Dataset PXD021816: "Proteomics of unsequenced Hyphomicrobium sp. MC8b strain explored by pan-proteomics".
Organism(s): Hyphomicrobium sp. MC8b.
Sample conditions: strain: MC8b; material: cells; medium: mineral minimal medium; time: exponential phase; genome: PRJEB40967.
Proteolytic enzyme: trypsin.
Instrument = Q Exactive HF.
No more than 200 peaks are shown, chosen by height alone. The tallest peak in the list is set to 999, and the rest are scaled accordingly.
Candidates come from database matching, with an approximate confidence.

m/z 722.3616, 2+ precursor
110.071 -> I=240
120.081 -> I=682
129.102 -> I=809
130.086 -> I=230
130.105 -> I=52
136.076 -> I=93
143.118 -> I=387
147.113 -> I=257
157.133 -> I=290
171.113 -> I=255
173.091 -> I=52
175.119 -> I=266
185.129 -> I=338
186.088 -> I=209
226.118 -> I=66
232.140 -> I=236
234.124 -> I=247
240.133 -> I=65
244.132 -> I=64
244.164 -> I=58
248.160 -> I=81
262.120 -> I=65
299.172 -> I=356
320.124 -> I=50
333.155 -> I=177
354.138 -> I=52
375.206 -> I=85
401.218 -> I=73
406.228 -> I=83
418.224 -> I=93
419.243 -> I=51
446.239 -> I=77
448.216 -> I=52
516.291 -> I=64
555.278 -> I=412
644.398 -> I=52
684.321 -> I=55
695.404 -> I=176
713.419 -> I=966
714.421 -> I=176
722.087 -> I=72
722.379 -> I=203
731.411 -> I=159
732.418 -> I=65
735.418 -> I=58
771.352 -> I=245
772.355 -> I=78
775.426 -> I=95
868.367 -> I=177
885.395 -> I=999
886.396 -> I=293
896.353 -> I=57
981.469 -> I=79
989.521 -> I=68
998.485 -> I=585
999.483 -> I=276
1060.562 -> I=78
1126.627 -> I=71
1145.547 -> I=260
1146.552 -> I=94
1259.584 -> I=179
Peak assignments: 175.119 is y1 +R, 232.140 is y2 +G, 418.224 is y3 +W, 555.278 is y4 +H, 684.321 is y5 +E, 771.352 is y6 +S, 885.395 is y7 +N, 998.485 is y8 +I, 1145.547 is y9 +F, 1259.584 is y10 +N, 185.129 is b2 +IA, 299.172 is b3 +N, 446.239 is b4 +F, 868.367 is y7-NH3, 157.133 is a2, 186.088 is int(AN), 234.124 is int(NF-CO), 262.120 is int(NF), 333.155 is int(ANF), 354.138 is int(SEH), 110.071 is immonium H, 120.081 is immonium F, 772.355 is y6 isotope, 886.396 is y7 isotope, 999.483 is y8 isotope, 1146.552 is y9 isotope
Best hit: IANFINSEHWGR
Posterior probability: 99%
Modifications: none
Error: +2.2 ppm
Intensity explained: 57%
Bonds covered: 10 of 11
From protein: Phosphatidylglycerol--prolipoprotein diacylglyceryl transferase (lgt, N0BEF8)
Position in protein: 151-162